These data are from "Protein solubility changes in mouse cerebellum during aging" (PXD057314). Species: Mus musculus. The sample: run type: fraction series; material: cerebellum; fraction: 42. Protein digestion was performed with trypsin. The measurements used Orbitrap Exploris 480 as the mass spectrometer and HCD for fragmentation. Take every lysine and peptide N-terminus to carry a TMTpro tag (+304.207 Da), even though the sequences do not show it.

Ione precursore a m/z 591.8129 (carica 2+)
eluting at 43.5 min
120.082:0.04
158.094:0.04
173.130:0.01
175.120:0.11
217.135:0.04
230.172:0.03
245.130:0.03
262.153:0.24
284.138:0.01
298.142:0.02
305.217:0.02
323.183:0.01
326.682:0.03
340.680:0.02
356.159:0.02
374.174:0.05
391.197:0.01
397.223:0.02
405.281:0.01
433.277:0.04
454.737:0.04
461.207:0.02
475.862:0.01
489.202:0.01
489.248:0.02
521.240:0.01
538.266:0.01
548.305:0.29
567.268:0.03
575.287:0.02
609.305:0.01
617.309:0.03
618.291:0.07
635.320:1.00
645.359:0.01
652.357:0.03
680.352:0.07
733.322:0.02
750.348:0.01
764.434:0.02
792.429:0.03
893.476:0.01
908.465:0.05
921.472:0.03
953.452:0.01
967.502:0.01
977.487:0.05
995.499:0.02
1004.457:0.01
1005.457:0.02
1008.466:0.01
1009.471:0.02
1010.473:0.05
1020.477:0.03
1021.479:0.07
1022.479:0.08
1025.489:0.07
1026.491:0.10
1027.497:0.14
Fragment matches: 175.120 (y1+); 262.153 (y2+); 391.197 (y3+); 538.266 (y4+); 635.320 (y5+); 750.348 (y6+); 433.277 (b1+); 548.305 (b2+); 645.359 (b3+); 792.429 (b4+); 921.472 (b5+); 158.094 (y1-NH3+); 374.174 (y3-NH3+); 521.240 (y4-NH3+); 617.309 (y5-H2O+); 618.291 (y5-NH3+); 733.322 (y6-NH3+); 405.281 (a1+); 764.434 (a4+); 893.476 (a5+); 217.135 (int. PF-CO); 245.130 (int. PF); 461.207 (int. PFES); 489.202 (int. DPFE); 120.082 (immonium F); 305.217 (intact tag)
Proposed peptide: QDPFESR
ID confidence: 99%
Elemental formula: C45[13C]7H80N12[15N]2O17 | Calculated mass: 1181.6001 Da | Cleavages seen: 6 of 6 | From protein: Oxysterol-binding protein-related protein 11 (Osbpl11, Q8CI95) | Position in protein: 674-680 | Organism: Mus musculus | Precursor neutral mass: 1181.611 Da | Stretches of unproven order: none